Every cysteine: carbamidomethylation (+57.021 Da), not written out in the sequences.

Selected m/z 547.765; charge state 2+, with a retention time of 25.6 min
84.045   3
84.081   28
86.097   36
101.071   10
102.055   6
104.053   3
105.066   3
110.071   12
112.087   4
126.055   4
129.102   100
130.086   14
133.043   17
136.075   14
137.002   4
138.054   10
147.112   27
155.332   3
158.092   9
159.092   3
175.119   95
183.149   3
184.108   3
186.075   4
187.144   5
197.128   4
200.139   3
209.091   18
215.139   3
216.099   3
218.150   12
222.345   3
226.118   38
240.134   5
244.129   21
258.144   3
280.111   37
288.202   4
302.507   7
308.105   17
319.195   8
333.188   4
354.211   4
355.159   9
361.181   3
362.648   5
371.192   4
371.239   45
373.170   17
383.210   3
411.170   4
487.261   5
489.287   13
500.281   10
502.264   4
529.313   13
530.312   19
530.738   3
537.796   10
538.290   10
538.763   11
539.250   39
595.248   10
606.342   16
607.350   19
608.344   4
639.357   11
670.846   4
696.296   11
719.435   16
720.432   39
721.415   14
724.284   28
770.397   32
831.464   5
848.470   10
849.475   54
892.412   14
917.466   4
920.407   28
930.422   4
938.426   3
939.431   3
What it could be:
- CFMREPVR (confidence 0.95)
Mods: only the fixed ones | Molecular formula: C46H75N15O12S2 | Calculated monoisotopic mass: 1093.5161 Da | Matched intensity: 38% | Bonds covered: 5 of 7 | Precursor neutral mass: 1093.515 Da
Fragment annotation: 84.05 [immonium E-H2O] | 102.06 [immonium E] | 104.05 [immonium M] | 112.09 [immonium R-NH3] | 133.04 [a1] | 158.09 [y1-NH3] | 175.12 [y1] | 280.11 [a2] | 308.11 [b2] | 354.21 [y3-NH3] | 362.65 [b5++] | 371.24 [y3] | 411.17 [b6++] | 500.28 [y4] | 538.76 [precursor-H2O++] | 539.25 [precursor-NH3++] | 595.25 [b4] | 639.36 [y5-NH3] | 696.30 [a5] | 724.28 [b5] | 770.40 [y6-NH3] | 892.41 [a7] | 917.47 [y7-NH3] | 920.41 [b7]
Apparently also in the isolation window: DKELSSLTAK [z=2] - 147.11 [y1] | 218.15 [y2] | 244.13 [b2] | 319.20 [y3] | 373.17 [b3] | 606.34 [y6] | 848.47 [y8]

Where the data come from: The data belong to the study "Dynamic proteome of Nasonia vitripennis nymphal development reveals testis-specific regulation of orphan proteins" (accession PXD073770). The sample material stems from Nasonia vitripennis. Digestion: trypsin. Which instrument? Q Exactive HF.